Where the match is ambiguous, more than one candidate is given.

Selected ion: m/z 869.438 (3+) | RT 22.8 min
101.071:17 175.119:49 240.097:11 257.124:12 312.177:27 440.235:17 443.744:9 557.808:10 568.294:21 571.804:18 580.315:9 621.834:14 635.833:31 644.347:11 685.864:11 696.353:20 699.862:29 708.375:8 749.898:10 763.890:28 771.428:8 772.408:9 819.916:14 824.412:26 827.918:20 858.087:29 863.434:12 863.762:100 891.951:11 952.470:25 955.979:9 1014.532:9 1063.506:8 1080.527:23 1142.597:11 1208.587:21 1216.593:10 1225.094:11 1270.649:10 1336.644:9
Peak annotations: 101.071 Imm-Q, 175.119 y1, 257.124 int(QQ), 312.177 y2, 440.235 y3, 443.744 b5^2, 568.294 y4, 571.804 b7^2, 635.833 b8^2, 696.353 y5, 699.862 b9^2, 763.890 b10^2, 824.412 y6, 827.918 b11^2, 863.434 parent-H2O^3, 863.762 parent-NH3^3, 891.951 b12^2, 952.470 y7, 955.979 b13^2, 1014.532 b6, 1063.506 y8-NH3, 1080.527 y8, 1142.597 b7, 1208.587 y9, 1216.593 b17^2, 1270.649 b8, 1336.644 y10
Best candidate: [TMT6plex]-LREEEQQQQQQQQQQQHR
How sure: 0.99
Runners-up: none
Elemental formula: C102[13C]4H173N38[15N]O38; Calculated mass: 2605.2908 Da; Explained intensity: 79%; Cleavages seen: 13 of 17; From protein: Inner nuclear membrane protein Man1 (Lemd3, Q9WU40); Species: Mus musculus; Residues whose order the peaks leave open: L1-E5

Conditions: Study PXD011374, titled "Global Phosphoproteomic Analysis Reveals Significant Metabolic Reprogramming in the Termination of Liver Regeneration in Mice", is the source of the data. Source organism: Mus musculus. Experimental condition: material: liver; extract: phosphopeptides (IMAC enrichment). For digestion, trypsin was used. Fragmentation by HCD; spectra measured on Q Exactive Plus.